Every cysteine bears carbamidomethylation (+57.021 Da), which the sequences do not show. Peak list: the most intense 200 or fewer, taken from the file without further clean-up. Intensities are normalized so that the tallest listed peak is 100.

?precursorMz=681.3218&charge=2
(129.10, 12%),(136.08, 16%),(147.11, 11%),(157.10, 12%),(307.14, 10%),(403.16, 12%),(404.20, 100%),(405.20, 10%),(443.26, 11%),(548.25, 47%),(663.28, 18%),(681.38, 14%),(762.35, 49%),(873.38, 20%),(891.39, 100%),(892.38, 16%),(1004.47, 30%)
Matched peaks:
  129.10 a2
  147.11 y1
  157.10 b2
  307.14 y2
  404.20 y3
  405.20 y3 M+1
  548.25 y5
  663.28 y6
  762.35 y7
  873.38 y8-H2O
  891.39 y8
  892.38 y8 M+1
  1004.47 y9
Sequence: VGSNIEVDGSPCK (confidence 99%)
Chemical formula: C55H92N16O22S | Calculated mass: 1360.6293 Da | Intensity explained: 89% | Bonds covered: 9 of 12 | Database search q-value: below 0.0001

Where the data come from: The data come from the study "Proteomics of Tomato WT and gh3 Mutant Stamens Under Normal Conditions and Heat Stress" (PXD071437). The sample was sourced from Solanum lycopersicum. Sample details: strain: Micro-Tom; material: stamens from 10 mm floral buds. Digestion of the proteins employed trypsin. The spectra were recorded on Q Exactive.